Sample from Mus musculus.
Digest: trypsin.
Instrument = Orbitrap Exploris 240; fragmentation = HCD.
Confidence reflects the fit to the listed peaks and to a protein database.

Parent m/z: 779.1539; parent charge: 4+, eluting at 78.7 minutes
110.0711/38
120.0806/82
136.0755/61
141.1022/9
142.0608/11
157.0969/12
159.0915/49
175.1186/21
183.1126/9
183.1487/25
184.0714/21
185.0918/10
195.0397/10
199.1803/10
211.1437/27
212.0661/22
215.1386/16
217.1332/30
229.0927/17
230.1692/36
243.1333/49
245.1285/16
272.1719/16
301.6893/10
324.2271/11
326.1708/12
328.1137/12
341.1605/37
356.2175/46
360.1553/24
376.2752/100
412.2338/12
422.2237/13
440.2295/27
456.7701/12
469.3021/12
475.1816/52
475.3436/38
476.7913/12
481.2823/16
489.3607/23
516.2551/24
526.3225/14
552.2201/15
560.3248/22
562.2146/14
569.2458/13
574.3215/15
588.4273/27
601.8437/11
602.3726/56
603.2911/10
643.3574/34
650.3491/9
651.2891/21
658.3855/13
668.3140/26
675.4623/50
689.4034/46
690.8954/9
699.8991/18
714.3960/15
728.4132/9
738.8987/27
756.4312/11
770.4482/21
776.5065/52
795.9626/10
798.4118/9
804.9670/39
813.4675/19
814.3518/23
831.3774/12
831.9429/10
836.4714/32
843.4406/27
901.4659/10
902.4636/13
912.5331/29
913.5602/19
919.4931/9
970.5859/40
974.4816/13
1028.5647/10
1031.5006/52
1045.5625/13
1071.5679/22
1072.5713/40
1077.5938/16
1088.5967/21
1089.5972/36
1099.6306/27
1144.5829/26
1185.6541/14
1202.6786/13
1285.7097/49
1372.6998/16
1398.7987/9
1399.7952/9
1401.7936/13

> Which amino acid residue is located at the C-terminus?
K, that is, lysine.

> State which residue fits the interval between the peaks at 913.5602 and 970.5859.
For a gap of 57.0257, the match is glycine (G), with residue mass 57.0215.

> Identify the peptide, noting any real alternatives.
NNPGWVYISPFDDPLIWEGHTSLVK[+229.1629], probability 99%

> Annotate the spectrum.
110.0711 H immonium, 120.0806 F immonium, 136.0755 Y immonium, 157.0969 internal-SP-CO, 159.0915 W immonium, 183.1487 internal-PL-CO, 185.0918 internal-SP, 211.1437 internal-PL, 212.0661 b2-NH3, 217.1332 internal-PF-CO, 229.0927 b2, 230.1692 tag ion, 245.1285 internal-PF, 324.2271 internal-PLI, 326.1708 internal-DPL, 328.1137 internal-DDP, 341.1605 internal-PGW, 360.1553 internal-PFD, 376.2752 y1, 440.2295 internal-PGWV, 475.1816 internal-PFDD, 475.3436 y2, 476.7913 y7-H2O++, 552.2201 b5-NH3, 569.2458 b5, 588.4273 y3, 603.2911 internal-PGWVY, 643.3574 y9++, 651.2891 b6-NH3, 668.3140 b6, 675.4623 y4, 690.8954 y10-H2O++, 699.8991 y10++, 776.5065 y5, 795.9626 y12-H2O++, 804.9670 y12++, 814.3518 b7-NH3, 831.3774 b7, 913.5602 y6, 970.5859 y7, 1031.5006 b9, 1099.6306 y8, 1285.7097 y9, 1398.7987 y10, 1399.7952 y10 M+1

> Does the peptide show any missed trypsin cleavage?
The peptide contains none.

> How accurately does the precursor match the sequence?
The calculated m/z equals 779.1538; accordingly, the error equals +0.1 ppm.

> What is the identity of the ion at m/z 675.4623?
The peak at m/z 675.4623 is assigned to y4, which represents the last 4 residues (SLVK), charge 1+.

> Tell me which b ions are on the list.
b2, b5, b6, b7 and b9.